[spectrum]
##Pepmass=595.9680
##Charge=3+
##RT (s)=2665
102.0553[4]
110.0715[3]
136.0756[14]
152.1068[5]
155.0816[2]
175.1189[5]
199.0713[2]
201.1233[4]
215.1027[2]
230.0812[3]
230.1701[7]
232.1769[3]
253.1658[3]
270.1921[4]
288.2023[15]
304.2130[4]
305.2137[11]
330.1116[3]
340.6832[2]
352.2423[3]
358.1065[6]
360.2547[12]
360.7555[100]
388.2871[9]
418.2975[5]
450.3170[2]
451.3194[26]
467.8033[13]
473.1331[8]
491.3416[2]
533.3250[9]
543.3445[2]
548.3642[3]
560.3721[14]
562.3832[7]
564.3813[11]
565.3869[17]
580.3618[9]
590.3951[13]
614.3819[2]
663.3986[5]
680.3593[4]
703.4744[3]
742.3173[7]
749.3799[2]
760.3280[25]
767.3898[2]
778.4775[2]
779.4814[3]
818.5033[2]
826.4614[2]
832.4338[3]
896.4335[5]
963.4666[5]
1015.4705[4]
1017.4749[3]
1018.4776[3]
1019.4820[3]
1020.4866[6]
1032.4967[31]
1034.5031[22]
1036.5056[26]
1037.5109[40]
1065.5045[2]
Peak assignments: 451.3194 (y1) | 136.0756 (imm Y) | 305.2137 (tag ion) | 580.3618 (y2) | 533.3250 (b2) | 418.2975 (b1) | 663.3986 (y3-CH4SO) | 896.4335 (b5) | 102.0553 (imm E) | 680.3593 (b3) | 832.4338 (b5-CH4SO) | 826.4614 (y4-CH4SO) | 749.3799 (b4-H2O) | 767.3898 (b4)
Top candidate: [TMTpro]-IDM[Oxidation]SEYM[Oxidation]EK[TMTpro]
Estimated probability: 90%
Other possibilities: none found
Mods: a TMTpro tag on the N-terminus, oxidation on M3, oxidation on M7 and a TMTpro tag on K9 | Elemental formula: C64[13C]14H126N12[15N]4O26S2 | Mass error: +0.0 ppm | Share of listed intensity explained: 17% | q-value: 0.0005 | Order taken from the database: Y6-M7

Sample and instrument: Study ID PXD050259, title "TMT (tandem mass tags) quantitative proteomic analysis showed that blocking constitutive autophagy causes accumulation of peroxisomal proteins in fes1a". The material is from Arabidopsis thaliana. Protein cleavage by trypsin. Spectra were recorded on Q Exactive HF using HCD fragmentation.